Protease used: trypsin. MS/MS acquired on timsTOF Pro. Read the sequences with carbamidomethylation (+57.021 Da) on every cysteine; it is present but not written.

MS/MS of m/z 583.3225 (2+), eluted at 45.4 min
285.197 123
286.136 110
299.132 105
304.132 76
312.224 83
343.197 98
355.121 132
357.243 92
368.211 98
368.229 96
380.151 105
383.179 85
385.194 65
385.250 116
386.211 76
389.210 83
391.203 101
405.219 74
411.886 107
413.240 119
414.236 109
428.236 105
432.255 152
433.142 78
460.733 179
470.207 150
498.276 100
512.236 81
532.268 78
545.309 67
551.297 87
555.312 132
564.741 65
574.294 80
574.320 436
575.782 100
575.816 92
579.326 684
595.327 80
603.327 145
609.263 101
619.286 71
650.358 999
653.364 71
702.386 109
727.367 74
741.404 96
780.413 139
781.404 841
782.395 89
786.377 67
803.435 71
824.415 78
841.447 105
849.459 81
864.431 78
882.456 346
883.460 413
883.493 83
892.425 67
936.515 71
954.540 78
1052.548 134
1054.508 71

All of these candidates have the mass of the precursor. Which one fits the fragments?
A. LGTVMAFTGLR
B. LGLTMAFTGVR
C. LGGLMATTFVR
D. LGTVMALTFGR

B, sequence LGLTMAFTGVR.

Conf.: firm, 99%
Identified fragments: 304.132 [int TMA]; 385.250 [b4+]; 391.203 [y7++]; 432.255 [y4+]; 498.276 [y9++]; 574.320 [precursor-H2O++]; 579.326 [y5+]; 650.358 [y6+]; 781.404 [y7+]; 864.431 [y8-H2O+]; 882.456 [y8+]; 1052.548 [y10+]